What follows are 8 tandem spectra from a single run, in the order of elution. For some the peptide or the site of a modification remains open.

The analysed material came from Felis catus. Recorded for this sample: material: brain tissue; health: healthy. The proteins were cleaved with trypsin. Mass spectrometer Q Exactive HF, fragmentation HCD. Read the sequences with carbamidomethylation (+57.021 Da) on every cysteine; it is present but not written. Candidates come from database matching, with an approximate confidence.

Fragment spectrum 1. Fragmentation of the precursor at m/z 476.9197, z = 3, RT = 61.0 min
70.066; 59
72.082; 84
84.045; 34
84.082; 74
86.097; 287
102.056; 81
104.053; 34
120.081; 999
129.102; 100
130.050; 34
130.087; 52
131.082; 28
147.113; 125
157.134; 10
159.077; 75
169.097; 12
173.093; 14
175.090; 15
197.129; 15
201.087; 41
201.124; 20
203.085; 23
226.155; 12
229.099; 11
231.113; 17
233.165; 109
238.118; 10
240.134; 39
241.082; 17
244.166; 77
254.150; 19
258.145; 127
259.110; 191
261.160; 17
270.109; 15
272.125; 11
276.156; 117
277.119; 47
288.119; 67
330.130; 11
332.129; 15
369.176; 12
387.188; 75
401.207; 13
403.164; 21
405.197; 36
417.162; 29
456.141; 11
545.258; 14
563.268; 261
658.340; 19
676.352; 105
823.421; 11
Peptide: MAEAPASEAITLPK [0.90]
Annotation:
70.066; 59 [imm. P]
72.082; 84 [none]
84.045; 34 [imm. E-18]
84.082; 74 [imm. K-17]
86.097; 287 [imm. L/I]
102.056; 81 [imm. E]
104.053; 34 [imm. M]
120.081; 999 [none]
129.102; 100 [y1-18]
130.050; 34 [none]
130.087; 52 [y1-17]
131.082; 28 [none]
147.113; 125 [y1]
157.134; 10 [none]
159.077; 75 [none]
169.097; 12 [none]
173.093; 14 [none]
175.090; 15 [a2]
197.129; 15 [none]
201.087; 41 [none]
201.124; 20 [none]
203.085; 23 [b2]
226.155; 12 [y2-18]
229.099; 11 [none]
231.113; 17 [none]
233.165; 109 [none]
238.118; 10 [none]
240.134; 39 [none]
241.082; 17 [none]
244.166; 77 [y2]
254.150; 19 [none]
258.145; 127 [none]
259.110; 191 [none]
261.160; 17 [none]
270.109; 15 [none]
272.125; 11 [none]
276.156; 117 [none]
277.119; 47 [none]
288.119; 67 [none]
330.130; 11 [none]
332.129; 15 [b3]
369.176; 12 [none]
387.188; 75 [none]
401.207; 13 [none]
403.164; 21 [b4]
405.197; 36 [none]
417.162; 29 [none]
456.141; 11 [none]
545.258; 14 [none]
563.268; 261 [none]
658.340; 19 [none]
676.352; 105 [none]
823.421; 11 [none]

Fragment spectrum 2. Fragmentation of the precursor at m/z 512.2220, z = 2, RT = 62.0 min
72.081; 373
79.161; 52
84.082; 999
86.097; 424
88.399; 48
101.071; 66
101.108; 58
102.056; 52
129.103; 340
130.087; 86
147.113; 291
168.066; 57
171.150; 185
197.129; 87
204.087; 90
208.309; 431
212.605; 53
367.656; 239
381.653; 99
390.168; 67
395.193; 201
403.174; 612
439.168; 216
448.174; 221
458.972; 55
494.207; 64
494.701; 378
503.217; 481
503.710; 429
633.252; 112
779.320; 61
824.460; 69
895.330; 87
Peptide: no reliable match

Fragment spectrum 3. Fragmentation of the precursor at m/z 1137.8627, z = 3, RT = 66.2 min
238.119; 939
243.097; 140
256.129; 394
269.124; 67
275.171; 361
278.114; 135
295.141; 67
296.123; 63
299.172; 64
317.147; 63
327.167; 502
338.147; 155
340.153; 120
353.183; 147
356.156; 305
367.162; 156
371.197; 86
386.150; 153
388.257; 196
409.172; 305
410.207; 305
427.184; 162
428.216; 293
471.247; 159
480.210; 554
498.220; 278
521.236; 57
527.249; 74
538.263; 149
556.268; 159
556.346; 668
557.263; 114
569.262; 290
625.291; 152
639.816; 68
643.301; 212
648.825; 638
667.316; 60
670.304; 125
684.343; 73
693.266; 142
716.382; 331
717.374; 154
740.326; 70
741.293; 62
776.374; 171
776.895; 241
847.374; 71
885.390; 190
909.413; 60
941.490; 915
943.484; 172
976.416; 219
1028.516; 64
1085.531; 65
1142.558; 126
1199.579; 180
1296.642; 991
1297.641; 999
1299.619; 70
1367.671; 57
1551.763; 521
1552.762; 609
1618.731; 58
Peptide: [Acetyl]-AEPSAATQSPSVSSSSSGAEPSAPGGGSPGACPALGAK [0.99]
Annotation:
238.119; 939 [PSA-18 internal]
243.097; 140 [b2]
256.129; 394 [PSA internal]
269.124; 67 [PGGG internal]
275.171; 361 [y3]
278.114; 135 [none]
295.141; 67 [none]
296.123; 63 [none]
299.172; 64 [none]
317.147; 63 [TQS internal]
327.167; 502 [PSAA internal]
338.147; 155 [none]
340.153; 120 [b3]
353.183; 147 [PSAP internal]
356.156; 305 [PGGGS internal]
367.162; 156 [none]
371.197; 86 [none]
386.150; 153 [PGAC internal]
388.257; 196 [y4]
409.172; 305 [b4-18]
410.207; 305 [none]
427.184; 162 [b4]
428.216; 293 [PSAAT internal]
471.247; 159 [y10^2]
480.210; 554 [b5-18]
498.220; 278 [b5]
521.236; 57 [none]
527.249; 74 [none]
538.263; 149 [none]
556.268; 159 [none]
556.346; 668 [y6]
557.263; 114 [none]
569.262; 290 [b6]
625.291; 152 [none]
639.816; 68 [y15-18^2]
643.301; 212 [none]
648.825; 638 [y15^2]
667.316; 60 [none]
670.304; 125 [b7]
684.343; 73 [y16^2]
693.266; 142 [none]
716.382; 331 [y7]
717.374; 154 [none]
740.326; 70 [none]
741.293; 62 [none]
776.374; 171 [y18^2]
776.895; 241 [none]
847.374; 71 [none]
885.390; 190 [b9]
909.413; 60 [none]
941.490; 915 [y10]
943.484; 172 [none]
976.416; 219 [none]
1028.516; 64 [y11]
1085.531; 65 [y12]
1142.558; 126 [y13]
1199.579; 180 [y14]
1296.642; 991 [y15]
1297.641; 999 [y15+i]
1299.619; 70 [none]
1367.671; 57 [y16]
1551.763; 521 [y18]
1552.762; 609 [y18+i]
1618.731; 58 [none]

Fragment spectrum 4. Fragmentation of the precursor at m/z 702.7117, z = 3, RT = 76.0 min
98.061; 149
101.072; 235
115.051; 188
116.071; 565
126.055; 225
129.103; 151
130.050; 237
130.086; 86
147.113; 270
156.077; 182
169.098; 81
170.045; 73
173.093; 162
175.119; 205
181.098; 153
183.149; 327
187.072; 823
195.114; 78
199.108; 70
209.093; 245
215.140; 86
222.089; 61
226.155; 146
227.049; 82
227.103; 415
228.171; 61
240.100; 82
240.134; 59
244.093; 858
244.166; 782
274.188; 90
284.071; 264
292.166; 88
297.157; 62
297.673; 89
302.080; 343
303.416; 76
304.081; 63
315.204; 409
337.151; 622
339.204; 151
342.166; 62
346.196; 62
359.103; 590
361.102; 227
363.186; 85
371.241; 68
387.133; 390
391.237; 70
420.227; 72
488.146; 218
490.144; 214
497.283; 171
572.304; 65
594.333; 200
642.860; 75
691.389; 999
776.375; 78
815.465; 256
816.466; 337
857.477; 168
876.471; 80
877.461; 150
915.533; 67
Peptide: [Gln->pyro-Glu]-QPQPPPPPPPVTAQPPPGAPR [0.90]
Annotation:
98.061; 149 [none]
101.072; 235 [imm. Q]
115.051; 188 [none]
116.071; 565 [none]
126.055; 225 [none]
129.103; 151 [none]
130.050; 237 [none]
130.086; 86 [none]
147.113; 270 [none]
156.077; 182 [none]
169.098; 81 [none]
170.045; 73 [none]
173.093; 162 [none]
175.119; 205 [y1]
181.098; 153 [a2]
183.149; 327 [none]
187.072; 823 [none]
195.114; 78 [none]
199.108; 70 [none]
209.093; 245 [b2]
215.140; 86 [none]
222.089; 61 [none]
226.155; 146 [none]
227.049; 82 [none]
227.103; 415 [none]
228.171; 61 [none]
240.100; 82 [none]
240.134; 59 [none]
244.093; 858 [none]
244.166; 782 [none]
274.188; 90 [none]
284.071; 264 [none]
292.166; 88 [PPP internal]
297.157; 62 [AQP internal]
297.673; 89 [y6^2]
302.080; 343 [none]
303.416; 76 [none]
304.081; 63 [none]
315.204; 409 [none]
337.151; 622 [b3]
339.204; 151 [none]
342.166; 62 [none]
346.196; 62 [y7^2]
359.103; 590 [none]
361.102; 227 [none]
363.186; 85 [none]
371.241; 68 [none]
387.133; 390 [none]
391.237; 70 [PPPV internal]
420.227; 72 [PQPP internal]
488.146; 218 [none]
490.144; 214 [none]
497.283; 171 [y5]
572.304; 65 [none]
594.333; 200 [y6]
642.860; 75 [y13^2]
691.389; 999 [y7]
776.375; 78 [none]
815.465; 256 [none]
816.466; 337 [none]
857.477; 168 [none]
876.471; 80 [y18-18^2]
877.461; 150 [none]
915.533; 67 [none]

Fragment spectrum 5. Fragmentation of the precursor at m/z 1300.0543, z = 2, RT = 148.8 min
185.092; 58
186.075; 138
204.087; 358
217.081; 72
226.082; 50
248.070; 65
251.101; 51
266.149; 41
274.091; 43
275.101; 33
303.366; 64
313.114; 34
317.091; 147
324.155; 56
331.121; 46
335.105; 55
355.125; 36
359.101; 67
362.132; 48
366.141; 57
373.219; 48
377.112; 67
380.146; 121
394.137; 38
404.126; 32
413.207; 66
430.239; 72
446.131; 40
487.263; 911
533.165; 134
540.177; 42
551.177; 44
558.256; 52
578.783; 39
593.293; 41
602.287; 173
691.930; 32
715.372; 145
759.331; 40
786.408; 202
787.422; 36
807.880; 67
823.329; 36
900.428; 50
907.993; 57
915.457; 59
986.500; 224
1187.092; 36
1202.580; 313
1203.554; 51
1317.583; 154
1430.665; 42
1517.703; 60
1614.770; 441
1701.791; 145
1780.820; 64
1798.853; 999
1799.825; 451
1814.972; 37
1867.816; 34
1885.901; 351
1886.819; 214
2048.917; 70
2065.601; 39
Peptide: SSCSEYSPSPSLDSEAEALDGGPTR [0.99]
Annotation:
185.092; 58 [SP internal]
186.075; 138 [none]
204.087; 358 [none]
217.081; 72 [SE internal]
226.082; 50 [none]
248.070; 65 [SC internal]
251.101; 51 [YS internal]
266.149; 41 [none]
274.091; 43 [none]
275.101; 33 [none]
303.366; 64 [none]
313.114; 34 [none]
317.091; 147 [b3-18]
324.155; 56 [none]
331.121; 46 [none]
335.105; 55 [b3]
355.125; 36 [none]
359.101; 67 [CSE-18 internal]
362.132; 48 [SEY-18 internal]
366.141; 57 [none]
373.219; 48 [y3]
377.112; 67 [CSE internal]
380.146; 121 [SEY internal]
394.137; 38 [none]
404.126; 32 [b4-18]
413.207; 66 [y4-17]
430.239; 72 [y4]
446.131; 40 [none]
487.263; 911 [y5]
533.165; 134 [b5-18]
540.177; 42 [CSEY internal]
551.177; 44 [b5]
558.256; 52 [none]
578.783; 39 [none]
593.293; 41 [none]
602.287; 173 [y6]
691.930; 32 [none]
715.372; 145 [y7]
759.331; 40 [none]
786.408; 202 [y8]
787.422; 36 [none]
807.880; 67 [y16^2]
823.329; 36 [none]
900.428; 50 [none]
907.993; 57 [none]
915.457; 59 [y9]
986.500; 224 [y10]
1187.092; 36 [none]
1202.580; 313 [y12]
1203.554; 51 [none]
1317.583; 154 [y13]
1430.665; 42 [y14]
1517.703; 60 [y15]
1614.770; 441 [y16]
1701.791; 145 [y17]
1780.820; 64 [y18-18]
1798.853; 999 [y18]
1799.825; 451 [none]
1814.972; 37 [none]
1867.816; 34 [none]
1885.901; 351 [y19]
1886.819; 214 [none]
2048.917; 70 [y20]
2065.601; 39 [none]

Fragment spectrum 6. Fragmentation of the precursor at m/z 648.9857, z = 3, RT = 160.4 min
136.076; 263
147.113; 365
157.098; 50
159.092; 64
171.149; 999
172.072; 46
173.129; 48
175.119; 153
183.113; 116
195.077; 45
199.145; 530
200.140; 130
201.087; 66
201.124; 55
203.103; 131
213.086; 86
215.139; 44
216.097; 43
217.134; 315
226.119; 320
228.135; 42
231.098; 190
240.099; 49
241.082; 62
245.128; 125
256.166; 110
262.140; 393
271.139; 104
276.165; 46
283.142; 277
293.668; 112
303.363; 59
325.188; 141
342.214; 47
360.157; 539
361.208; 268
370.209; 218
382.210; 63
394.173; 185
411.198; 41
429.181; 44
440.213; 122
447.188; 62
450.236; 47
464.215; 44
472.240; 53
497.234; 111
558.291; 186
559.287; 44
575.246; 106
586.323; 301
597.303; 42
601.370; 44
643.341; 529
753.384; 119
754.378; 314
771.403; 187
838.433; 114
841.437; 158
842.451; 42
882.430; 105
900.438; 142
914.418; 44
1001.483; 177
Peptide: VVGNPFDSQTEQGPQVDK [0.99]
Annotation:
136.076; 263 [none]
147.113; 365 [y1]
157.098; 50 [VG internal]
159.092; 64 [none]
171.149; 999 [a2]
172.072; 46 [GN internal]
173.129; 48 [none]
175.119; 153 [none]
183.113; 116 [none]
195.077; 45 [none]
199.145; 530 [b2]
200.140; 130 [QV-28 internal]
201.087; 66 [none]
201.124; 55 [none]
203.103; 131 [TE-28 internal]
213.086; 86 [TE-18 internal]
215.139; 44 [none]
216.097; 43 [SQ internal]
217.134; 315 [PF-28 internal]
226.119; 320 [PQ internal]
228.135; 42 [QV internal]
231.098; 190 [TE internal]
240.099; 49 [none]
241.082; 62 [none]
245.128; 125 [PF internal]
256.166; 110 [b3]
262.140; 393 [y2]
271.139; 104 [VGN internal]
276.165; 46 [none]
283.142; 277 [QGP internal]
293.668; 112 [y5^2]
303.363; 59 [none]
325.188; 141 [PQV internal]
342.214; 47 [a4]
360.157; 539 [PFD internal]
361.208; 268 [y3]
370.209; 218 [b4]
382.210; 63 [GPQV internal]
394.173; 185 [none]
411.198; 41 [QGPQ internal]
429.181; 44 [none]
440.213; 122 [PQVD internal]
447.188; 62 [PFDS internal]
450.236; 47 [b5-17]
464.215; 44 [none]
472.240; 53 [y4-17]
497.234; 111 [none]
558.291; 186 [none]
559.287; 44 [none]
575.246; 106 [PFDSQ internal]
586.323; 301 [y5]
597.303; 42 [b6-17]
601.370; 44 [none]
643.341; 529 [y6]
753.384; 119 [y7-18]
754.378; 314 [y7-17]
771.403; 187 [y7]
838.433; 114 [none]
841.437; 158 [none]
842.451; 42 [none]
882.430; 105 [y8-18]
900.438; 142 [y8]
914.418; 44 [none]
1001.483; 177 [y9]

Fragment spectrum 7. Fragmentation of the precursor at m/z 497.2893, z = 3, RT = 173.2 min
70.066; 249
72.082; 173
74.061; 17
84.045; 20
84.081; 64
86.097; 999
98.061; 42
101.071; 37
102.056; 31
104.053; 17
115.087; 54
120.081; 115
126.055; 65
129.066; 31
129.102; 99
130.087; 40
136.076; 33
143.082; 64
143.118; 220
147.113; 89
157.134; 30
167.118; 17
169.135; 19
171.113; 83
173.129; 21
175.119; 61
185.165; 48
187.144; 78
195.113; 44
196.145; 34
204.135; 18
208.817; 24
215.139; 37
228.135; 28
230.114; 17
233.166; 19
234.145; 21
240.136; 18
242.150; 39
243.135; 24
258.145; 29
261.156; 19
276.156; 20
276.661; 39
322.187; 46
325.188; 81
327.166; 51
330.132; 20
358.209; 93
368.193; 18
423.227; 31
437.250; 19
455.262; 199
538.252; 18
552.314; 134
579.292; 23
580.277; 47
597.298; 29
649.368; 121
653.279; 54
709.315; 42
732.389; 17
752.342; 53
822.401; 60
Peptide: AAGTGGLSLLPPPPGGK [0.99]
Annotation:
70.066; 249 [imm. P]
72.082; 173 [none]
74.061; 17 [y1^2]
84.045; 20 [none]
84.081; 64 [imm. K-17]
86.097; 999 [imm. L/I]
98.061; 42 [none]
101.071; 37 [AG-28 internal]
102.056; 31 [none]
104.053; 17 [none]
115.087; 54 [a2]
120.081; 115 [none]
126.055; 65 [none]
129.066; 31 [AG internal]
129.102; 99 [y1-18]
130.087; 40 [y1-17]
136.076; 33 [none]
143.082; 64 [b2]
143.118; 220 [GL-28 internal]
147.113; 89 [y1]
157.134; 30 [none]
167.118; 17 [PP-28 internal]
169.135; 19 [none]
171.113; 83 [GL internal]
173.129; 21 [none]
175.119; 61 [none]
185.165; 48 [none]
187.144; 78 [none]
195.113; 44 [PP internal]
196.145; 34 [none]
204.135; 18 [y2]
208.817; 24 [none]
215.139; 37 [none]
228.135; 28 [y5^2]
230.114; 17 [AGT internal]
233.166; 19 [none]
234.145; 21 [none]
240.136; 18 [GLS-18 internal]
242.150; 39 [none]
243.135; 24 [none]
258.145; 29 [GLS internal]
261.156; 19 [y3]
276.156; 20 [none]
276.661; 39 [y6^2]
322.187; 46 [none]
325.188; 81 [y7^2]
327.166; 51 [none]
330.132; 20 [none]
358.209; 93 [y4]
368.193; 18 [none]
423.227; 31 [none]
437.250; 19 [none]
455.262; 199 [y5]
538.252; 18 [none]
552.314; 134 [y6]
579.292; 23 [none]
580.277; 47 [none]
597.298; 29 [b8-18]
649.368; 121 [y7]
653.279; 54 [none]
709.315; 42 [none]
732.389; 17 [none]
752.342; 53 [none]
822.401; 60 [none]

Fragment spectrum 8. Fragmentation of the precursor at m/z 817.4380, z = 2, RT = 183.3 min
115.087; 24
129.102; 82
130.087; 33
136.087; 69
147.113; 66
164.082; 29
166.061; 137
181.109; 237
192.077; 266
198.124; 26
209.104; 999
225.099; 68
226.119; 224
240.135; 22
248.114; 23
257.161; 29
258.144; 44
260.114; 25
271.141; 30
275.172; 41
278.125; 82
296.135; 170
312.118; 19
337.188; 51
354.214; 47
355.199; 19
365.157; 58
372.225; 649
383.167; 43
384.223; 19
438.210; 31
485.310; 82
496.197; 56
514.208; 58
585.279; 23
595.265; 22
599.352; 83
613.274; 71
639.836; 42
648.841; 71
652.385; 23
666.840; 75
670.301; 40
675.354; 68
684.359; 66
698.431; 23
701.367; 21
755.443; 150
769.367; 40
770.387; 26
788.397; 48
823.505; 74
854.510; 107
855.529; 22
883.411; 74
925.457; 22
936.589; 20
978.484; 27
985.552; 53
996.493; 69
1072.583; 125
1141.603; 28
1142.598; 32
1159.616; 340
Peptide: none found